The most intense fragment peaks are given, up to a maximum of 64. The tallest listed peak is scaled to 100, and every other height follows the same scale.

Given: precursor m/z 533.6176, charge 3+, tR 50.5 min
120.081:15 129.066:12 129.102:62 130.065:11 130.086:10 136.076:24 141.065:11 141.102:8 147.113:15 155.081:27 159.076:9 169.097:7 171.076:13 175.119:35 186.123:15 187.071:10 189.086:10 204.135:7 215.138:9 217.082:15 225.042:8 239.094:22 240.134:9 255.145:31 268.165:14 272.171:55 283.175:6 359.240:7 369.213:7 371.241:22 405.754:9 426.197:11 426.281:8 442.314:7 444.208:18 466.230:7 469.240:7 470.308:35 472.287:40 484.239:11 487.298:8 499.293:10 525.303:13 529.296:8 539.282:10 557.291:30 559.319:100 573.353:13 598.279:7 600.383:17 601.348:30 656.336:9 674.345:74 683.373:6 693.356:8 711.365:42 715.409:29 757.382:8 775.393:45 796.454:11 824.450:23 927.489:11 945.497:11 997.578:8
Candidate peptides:
1) GEKEIPGLTDSTVPR (confident, 99%)
Molecular formula: C68H115N19O25
Monoisotopic mass: 1597.8312 Da
Precursor mass error: -0.1 ppm
Matched intensity: 63%
Protein match: 40S ribosomal protein S6 (rps6, A0A8C4DFK0)
Protein positions: 117-131
Annotated peaks:
y5: 559.32
y6: 674.35
y2: 272.17
y7: 775.39
b7: 711.37
y4: 472.29
y1: 175.12
y2-NH3: 255.15
b5: 557.29
int(PG): 155.08
b8: 824.45
y3: 371.24
b4: 444.21
y3(2+): 186.12
int(TD): 217.08
int(IPG): 268.17
int(ST-H2O): 171.08
b4-H2O: 426.20
y9: 945.50
y9-H2O: 927.49
a8: 796.45
int(PGLTD): 484.24
int(ST): 189.09
b2: 187.07
b5-H2O: 539.28
y6-H2O: 656.34
int(LT): 215.14
a2: 159.08
a5: 529.30
y7-H2O: 757.38
b7-H2O: 693.36
int(PGLT): 369.21
a7: 683.37

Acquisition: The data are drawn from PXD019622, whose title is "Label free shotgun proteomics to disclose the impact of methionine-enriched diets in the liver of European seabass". Derived from Dicentrarchus labrax. Sample conditions: material: liver; time: 85 days of feeding. Enzyme: trypsin. Instrument of acquisition: Q Exactive.